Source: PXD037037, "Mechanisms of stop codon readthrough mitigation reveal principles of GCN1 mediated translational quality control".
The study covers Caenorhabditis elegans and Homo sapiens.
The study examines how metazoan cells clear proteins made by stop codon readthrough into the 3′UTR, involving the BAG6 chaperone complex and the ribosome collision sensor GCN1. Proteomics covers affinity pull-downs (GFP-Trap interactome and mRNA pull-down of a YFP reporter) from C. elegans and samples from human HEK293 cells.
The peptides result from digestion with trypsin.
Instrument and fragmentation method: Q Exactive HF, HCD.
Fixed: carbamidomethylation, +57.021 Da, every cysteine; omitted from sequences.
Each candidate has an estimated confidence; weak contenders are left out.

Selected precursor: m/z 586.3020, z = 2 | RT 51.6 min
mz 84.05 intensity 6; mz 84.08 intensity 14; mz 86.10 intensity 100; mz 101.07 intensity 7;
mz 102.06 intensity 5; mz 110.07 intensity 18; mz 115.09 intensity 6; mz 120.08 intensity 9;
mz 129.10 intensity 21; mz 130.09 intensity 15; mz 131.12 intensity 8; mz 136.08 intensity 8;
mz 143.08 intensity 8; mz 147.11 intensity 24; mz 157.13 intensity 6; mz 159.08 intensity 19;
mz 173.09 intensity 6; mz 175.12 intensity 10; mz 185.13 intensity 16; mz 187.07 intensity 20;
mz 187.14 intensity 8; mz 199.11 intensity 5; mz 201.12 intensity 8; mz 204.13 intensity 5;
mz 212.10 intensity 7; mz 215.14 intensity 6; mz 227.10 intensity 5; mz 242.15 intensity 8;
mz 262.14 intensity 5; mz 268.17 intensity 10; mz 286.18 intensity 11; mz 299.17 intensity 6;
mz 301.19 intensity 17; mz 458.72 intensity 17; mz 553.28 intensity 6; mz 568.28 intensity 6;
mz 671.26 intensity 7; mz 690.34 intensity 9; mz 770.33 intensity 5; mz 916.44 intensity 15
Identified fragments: 147.11: y1; 553.28: y4; 690.34: y5; 916.44: y7; 458.72: y7++; 143.08: b2; 129.10: y1-H2O; 130.09: y1-NH3; 115.09: a2; 157.13: int AI-CO; 185.13: int AI; 199.11: int PE-CO; 227.10: int PE; 671.26: int PEHCF; 770.33: int PEHCFV; 84.05: imm(E-H2O); 84.08: imm(K-NH3); 86.10: imm(L/I); 102.06: imm(E); 110.07: imm(H); 120.08: imm(F)
Rank 1: AAIPEHCFVK
ID confidence: high, 99%
Chemical formula: C53H82N14O14S | Precursor mass error: +3.3 ppm | Intensity explained: 64% | Backbone bonds with an ion: 5 of 9 | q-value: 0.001 | From protein: Delta(12) fatty acid desaturase fat-2 (fat-2, G5EGA5) | Position in protein: 30-39 | Taxon: Caenorhabditis elegans | Observed mass: 1170.589 Da | Order not shown by the fragments: P4-E5, C7-V9